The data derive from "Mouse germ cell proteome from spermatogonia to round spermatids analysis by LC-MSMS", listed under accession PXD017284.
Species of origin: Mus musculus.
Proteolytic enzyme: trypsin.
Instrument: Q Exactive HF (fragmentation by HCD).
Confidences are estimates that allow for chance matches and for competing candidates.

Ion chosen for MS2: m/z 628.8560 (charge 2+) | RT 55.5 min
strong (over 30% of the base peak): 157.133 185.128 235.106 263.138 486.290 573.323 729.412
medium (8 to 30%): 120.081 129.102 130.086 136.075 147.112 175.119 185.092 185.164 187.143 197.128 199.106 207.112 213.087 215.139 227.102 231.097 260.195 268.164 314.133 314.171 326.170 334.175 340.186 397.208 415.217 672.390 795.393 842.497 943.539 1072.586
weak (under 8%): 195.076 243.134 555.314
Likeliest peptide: ALETLGVSPELK 0.99
Molecular formula: C56H97N13O19; Calculated monoisotopic mass: 1255.7024 Da; Intensity explained: 77%; Backbone bonds with an ion: 9 of 11
Peak labels:
129.10 y1-H2O
130.09 y1-NH3
147.11 y1
157.13 a2
185.09 int. SP
185.13 b2
187.14 int. TL-CO
197.13 int. TL-H2O
199.11 int. PE-CO
213.09 int. ET-H2O
215.14 int. TL
227.10 int. PE
231.10 int. ET
243.13 int. LE
260.20 y2
314.13 int. SPE
314.17 b3
340.19 int. PEL
397.21 b4-H2O
415.22 b4
486.29 y4
555.31 y5-H2O
573.32 y5
672.39 y6
729.41 y7
842.50 y8
943.54 y9
1072.59 y10